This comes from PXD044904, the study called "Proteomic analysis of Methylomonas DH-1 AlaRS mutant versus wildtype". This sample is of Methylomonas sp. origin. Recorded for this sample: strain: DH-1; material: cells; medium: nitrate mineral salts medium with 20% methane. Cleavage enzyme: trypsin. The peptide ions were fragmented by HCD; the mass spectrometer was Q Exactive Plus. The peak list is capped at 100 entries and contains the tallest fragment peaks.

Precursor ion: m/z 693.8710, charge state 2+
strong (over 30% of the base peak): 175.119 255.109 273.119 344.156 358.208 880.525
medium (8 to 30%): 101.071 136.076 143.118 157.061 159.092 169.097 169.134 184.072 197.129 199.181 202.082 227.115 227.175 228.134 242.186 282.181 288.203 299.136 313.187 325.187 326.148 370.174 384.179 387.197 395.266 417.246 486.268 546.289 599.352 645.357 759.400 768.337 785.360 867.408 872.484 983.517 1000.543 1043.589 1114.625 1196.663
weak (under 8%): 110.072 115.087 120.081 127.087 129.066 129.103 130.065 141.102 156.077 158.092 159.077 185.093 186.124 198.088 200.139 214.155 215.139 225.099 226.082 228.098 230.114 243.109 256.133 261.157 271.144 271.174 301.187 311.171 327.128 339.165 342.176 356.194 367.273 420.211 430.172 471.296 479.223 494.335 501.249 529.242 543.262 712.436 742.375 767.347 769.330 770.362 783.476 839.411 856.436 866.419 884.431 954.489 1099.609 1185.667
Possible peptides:
1) [Carbamidomethyl]-GSAAYPALLVPDR (65%)
2) anything else (35%)
Explained peaks: 136.076: Imm-Y; 158.092: y(1)-NH3+; 175.119: y(1)+; 184.072: b(2)-H2O+; 202.082: b(2)+; 230.114: internal-SAA; 255.109: b(3)-H2O+; 273.119: b(3)+; 282.181: internal-PAL; 326.148: b(4)-H2O+; 344.156: b(4)+; 370.174: y(3)-NH3+; 387.197: y(3)+; 395.266: internal-PALL; 486.268: y(4)+; 494.335: internal-PALLV; 599.352: y(5)+; 712.436: y(6)+; 783.476: y(7)+; 880.525: y(8)+; 1000.543: b(10)+; 1043.589: y(9)+; 1114.625: y(10)+; 1185.667: y(11)+